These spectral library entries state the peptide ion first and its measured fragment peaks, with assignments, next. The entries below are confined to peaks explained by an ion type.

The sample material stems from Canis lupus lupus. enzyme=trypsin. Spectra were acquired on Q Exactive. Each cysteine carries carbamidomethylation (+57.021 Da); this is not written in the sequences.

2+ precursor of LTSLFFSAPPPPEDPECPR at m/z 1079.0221
195.111 [325] = int. PP
201.122 [273] = int. SL
272.171 [275] = y2
284.160 [524] = b3-H2O
302.171 [250] = b3
348.189 [262] = int. SLF
397.244 [317] = b4-H2O
548.739 [1321] = y9 2+
597.263 [753] = y10 2+
633.286 [578] = int. PPPPED
645.792 [2171] = y11 2+
658.295 [5620] = y5
773.323 [376] = y6
999.409 [595] = y8
1096.463 [1505] = y9
1193.516 [1423] = y10
1290.573 [9999] = y11
1361.617 [705] = y12
1448.641 [1175] = y13
1595.711 [651] = y14
1596.716 [991] = y14 isotope
Estimated confidence: 0.99